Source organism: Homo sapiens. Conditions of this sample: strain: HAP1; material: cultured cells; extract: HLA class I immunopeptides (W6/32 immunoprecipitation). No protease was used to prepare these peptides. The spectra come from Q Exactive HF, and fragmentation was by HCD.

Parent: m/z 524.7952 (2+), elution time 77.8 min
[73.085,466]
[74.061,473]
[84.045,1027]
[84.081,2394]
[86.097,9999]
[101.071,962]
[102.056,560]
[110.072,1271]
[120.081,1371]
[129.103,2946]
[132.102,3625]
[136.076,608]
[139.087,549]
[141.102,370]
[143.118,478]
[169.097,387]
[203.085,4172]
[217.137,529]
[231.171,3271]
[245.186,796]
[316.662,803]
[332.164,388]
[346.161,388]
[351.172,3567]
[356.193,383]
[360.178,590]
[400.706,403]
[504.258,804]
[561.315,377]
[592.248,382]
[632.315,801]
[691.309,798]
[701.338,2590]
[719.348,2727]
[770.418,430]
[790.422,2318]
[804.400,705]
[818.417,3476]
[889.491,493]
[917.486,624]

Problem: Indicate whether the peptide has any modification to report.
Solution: No, nothing to report.

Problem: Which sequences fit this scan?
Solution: REAFQSVVL
Confidence: 98%
Could also be: n/a

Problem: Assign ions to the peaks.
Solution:
imm E-H2O: 84.045
imm L/I: 86.097
imm Q: 101.071
imm E: 102.056
imm F: 120.081
y1: 132.102
y2: 231.171
b5++: 316.662
b6-H2O++: 351.172
b6++: 360.178
b7-H2O++: 400.706
b4: 504.258
b5: 632.315
b6-H2O: 701.338
b6: 719.348
a7: 790.422
b7: 818.417
a8: 889.491
b8: 917.486

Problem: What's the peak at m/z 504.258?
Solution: You are looking at b4 at m/z 504.258, which corresponds to the first 4 residues (REAF), charge 1+.